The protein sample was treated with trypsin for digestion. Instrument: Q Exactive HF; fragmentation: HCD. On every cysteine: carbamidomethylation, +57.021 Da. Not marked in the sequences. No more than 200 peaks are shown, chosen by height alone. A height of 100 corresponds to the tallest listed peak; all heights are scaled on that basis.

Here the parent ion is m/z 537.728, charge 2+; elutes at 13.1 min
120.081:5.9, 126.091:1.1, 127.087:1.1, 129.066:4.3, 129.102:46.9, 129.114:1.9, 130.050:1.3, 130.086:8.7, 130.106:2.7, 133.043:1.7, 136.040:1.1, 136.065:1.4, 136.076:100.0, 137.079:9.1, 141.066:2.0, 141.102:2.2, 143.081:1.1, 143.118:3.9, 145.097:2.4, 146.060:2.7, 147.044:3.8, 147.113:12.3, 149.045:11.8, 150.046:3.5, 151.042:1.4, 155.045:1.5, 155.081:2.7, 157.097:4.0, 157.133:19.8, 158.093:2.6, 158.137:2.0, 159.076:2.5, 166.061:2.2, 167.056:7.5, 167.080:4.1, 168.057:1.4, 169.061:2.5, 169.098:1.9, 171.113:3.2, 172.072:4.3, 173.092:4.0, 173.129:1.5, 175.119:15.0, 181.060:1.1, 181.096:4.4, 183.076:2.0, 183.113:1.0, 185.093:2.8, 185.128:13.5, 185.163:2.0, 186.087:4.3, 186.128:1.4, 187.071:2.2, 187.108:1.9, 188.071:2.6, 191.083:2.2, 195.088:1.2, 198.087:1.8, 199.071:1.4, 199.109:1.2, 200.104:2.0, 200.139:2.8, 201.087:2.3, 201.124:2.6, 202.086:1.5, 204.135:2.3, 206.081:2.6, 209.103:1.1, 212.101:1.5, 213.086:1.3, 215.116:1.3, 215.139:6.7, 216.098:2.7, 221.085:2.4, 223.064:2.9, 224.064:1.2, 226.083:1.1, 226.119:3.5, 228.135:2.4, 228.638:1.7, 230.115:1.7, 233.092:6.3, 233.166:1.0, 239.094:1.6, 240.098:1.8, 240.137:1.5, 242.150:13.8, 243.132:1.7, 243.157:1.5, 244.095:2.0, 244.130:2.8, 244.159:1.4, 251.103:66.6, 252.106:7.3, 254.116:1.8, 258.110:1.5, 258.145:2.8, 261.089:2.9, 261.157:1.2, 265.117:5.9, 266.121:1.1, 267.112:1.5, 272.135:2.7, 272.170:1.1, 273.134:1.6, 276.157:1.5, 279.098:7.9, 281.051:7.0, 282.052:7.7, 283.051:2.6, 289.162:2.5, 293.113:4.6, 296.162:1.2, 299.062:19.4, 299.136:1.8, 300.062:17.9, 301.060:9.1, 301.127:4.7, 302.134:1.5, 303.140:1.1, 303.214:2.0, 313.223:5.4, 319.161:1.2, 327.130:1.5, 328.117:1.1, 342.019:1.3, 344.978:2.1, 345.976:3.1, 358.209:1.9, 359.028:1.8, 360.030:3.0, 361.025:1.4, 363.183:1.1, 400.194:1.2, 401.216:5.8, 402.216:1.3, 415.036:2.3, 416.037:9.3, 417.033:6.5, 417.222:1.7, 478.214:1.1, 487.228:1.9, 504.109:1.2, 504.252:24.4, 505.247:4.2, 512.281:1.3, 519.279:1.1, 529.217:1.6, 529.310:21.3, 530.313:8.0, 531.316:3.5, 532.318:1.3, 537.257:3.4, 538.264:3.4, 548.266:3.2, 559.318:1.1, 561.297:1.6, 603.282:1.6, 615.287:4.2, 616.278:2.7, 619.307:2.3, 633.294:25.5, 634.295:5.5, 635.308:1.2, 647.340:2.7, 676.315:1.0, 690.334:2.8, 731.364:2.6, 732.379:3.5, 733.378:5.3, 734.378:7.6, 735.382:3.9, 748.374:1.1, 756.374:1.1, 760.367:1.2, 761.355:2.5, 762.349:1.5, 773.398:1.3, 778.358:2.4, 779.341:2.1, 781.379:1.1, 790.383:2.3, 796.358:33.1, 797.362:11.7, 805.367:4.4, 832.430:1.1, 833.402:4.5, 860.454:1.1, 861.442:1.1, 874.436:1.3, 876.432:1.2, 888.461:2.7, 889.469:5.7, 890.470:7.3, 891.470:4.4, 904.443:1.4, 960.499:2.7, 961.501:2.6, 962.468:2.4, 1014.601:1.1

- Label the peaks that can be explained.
  * 175.119 = y1+
* 289.162 = y2+
* 417.222 = y3+
* 504.252 = y4+
* 633.294 = y5+
* 796.358 = y6+
* 279.098 = b2+
* 158.093 = y1-NH3+
* 272.135 = y2-NH3+
* 400.194 = y3-NH3+
* 487.228 = y4-NH3+
* 615.287 = y5-H2O+
* 261.089 = b2-H2O+
* 251.103 = a2+
* 529.217 = precursor-NH3++
* 129.114 = R immonium
* 136.076 = Y immonium
* 137.079 = Y immonium M+1
* 252.106 = a2+ M+1
* 634.295 = y5+ M+1
* 797.362 = y6+ M+1

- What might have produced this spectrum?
  DYYESQNR (98%)

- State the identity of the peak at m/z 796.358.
  mz=796.358; ion=y6+; description=the last 6 residues (YESQNR), charge 1+

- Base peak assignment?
  The ion Y immonium accounts for m/z 136.076: the immonium ion of tyrosine.

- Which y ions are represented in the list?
  y1, y2, y3, y4, y5 and y6.

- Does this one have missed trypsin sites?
  Zero.